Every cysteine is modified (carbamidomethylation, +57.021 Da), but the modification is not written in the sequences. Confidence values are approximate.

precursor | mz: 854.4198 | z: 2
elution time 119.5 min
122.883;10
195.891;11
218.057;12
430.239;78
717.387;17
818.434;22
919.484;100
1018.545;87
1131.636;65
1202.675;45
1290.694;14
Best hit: GCSNSAIVTTTSVGPTR
Reliability: very strong, 99%
PTMs: only the fixed ones; Precursor error: -0.4 ppm; Share of listed intensity explained: 92%; Bonds covered: 8 of 16; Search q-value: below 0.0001; Protein match: BIG2 domain-containing protein (TRIADDRAFT_51962, B3RLC9); Location: 78-94; Stretches of unproven order: G1-C2, S3-S5, T11-V13, G14-R17
What each peak is: 430.239 is y4; 717.387 is y7; 818.434 is y8; 919.484 is y9; 1018.545 is y10; 1131.636 is y11; 1202.675 is y12; 218.057 is b2

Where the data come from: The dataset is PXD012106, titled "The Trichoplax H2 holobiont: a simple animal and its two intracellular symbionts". Sample from Trichoplax sp. H2. Sample conditions: material: whole animals. Cleavage enzyme: trypsin. Instrument and fragmentation method: Q Exactive, HCD.